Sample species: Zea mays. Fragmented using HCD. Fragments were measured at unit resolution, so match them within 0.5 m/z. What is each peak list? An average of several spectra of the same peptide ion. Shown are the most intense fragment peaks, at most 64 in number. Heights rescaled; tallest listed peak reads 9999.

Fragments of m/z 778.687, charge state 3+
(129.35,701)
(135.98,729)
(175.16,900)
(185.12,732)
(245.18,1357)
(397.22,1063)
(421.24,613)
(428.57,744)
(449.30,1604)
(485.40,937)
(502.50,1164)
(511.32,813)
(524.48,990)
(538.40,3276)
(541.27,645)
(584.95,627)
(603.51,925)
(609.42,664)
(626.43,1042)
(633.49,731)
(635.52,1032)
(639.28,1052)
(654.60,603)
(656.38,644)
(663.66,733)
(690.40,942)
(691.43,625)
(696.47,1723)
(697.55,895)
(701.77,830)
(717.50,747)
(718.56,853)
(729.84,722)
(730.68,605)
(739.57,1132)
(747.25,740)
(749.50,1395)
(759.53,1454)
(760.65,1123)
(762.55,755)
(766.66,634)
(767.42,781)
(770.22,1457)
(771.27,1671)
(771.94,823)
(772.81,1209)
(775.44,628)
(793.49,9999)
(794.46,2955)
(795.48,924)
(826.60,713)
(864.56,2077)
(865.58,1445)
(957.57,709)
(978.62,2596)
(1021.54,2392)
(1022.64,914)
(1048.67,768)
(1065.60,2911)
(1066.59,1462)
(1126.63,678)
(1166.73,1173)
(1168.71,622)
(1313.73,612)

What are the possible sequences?
- REYPSGSPM[Oxidation]FTSNAPSAAYER, probability 99%

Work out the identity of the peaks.
175.16,y1
538.40,y4
609.42,y5
696.47,y6
793.49,y7
397.22,y7++
864.56,y8
978.62,y9
1065.60,y10
1166.73,y11
1313.73,y12
449.30,b3
633.49,b5
690.40,b6
1021.54,b9
511.32,b9++
1168.71,b10
584.95,b10++
635.52,b11++
775.44,y7-H2O
1048.67,y10-NH3
524.48,y10-H2O++
759.53,b7-H2O
626.43,b11-H2O++
762.55,b14-H2O++
129.35,a1
749.50,a7
771.27,b14++ or y14-NH3++
772.81,p-H2O+++
697.55,y6 M+1
794.46,y7 M+1
865.58,y8 M+1
1022.64,b9 M+1
1066.59,y10 M+1

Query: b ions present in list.
b3, b5, b6, b9, b10 and b11.

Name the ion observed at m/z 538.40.
m/z 538.40 corresponds to y4, i.e. the last 4 residues (AYER), charge 1+.

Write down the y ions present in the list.
y1, y4, y5, y6, y7, y8, y9, y10, y11 and y12.